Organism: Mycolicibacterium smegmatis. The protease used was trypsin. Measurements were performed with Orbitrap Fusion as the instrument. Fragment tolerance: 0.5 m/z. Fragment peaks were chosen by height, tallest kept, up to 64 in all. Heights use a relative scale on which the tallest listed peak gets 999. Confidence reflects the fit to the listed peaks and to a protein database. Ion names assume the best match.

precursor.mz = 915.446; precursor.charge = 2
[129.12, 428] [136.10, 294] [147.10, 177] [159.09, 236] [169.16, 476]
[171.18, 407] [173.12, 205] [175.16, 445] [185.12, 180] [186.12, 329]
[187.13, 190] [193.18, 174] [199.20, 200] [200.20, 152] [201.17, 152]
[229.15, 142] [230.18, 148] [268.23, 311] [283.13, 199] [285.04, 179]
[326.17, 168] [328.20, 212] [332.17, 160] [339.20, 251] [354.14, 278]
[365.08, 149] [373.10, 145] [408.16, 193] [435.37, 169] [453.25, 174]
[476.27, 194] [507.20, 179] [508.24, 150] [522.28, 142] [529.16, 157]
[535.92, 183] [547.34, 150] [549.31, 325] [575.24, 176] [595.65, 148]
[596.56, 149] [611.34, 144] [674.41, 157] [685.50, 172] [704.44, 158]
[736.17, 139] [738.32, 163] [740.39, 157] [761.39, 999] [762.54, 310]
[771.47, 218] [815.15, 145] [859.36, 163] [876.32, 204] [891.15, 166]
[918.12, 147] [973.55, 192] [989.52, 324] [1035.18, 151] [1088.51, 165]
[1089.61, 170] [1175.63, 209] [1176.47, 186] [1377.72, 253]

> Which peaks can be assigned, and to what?
175.16 (y1), 549.31 (y4), 761.39 (y6), 876.32 (y7), 989.52 (y8), 1088.51 (y9), 1175.63 (y10), 1377.72 (y12), 186.12 (b2), 283.13 (b3), 354.14 (b4), 453.25 (b5), 859.36 (y7-NH3), 169.16 (b2-NH3), 507.20 (b6-NH3), 326.17 (a4), 435.37 (y3 or b5-H2O), 136.10 (imm(Y)), 762.54 (y6 13C), 1176.47 (y10 13C)

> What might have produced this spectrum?
#1 ANPAVAMSVIDPDNPYR - 0.99

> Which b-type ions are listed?
b2, b3, b4 and b5.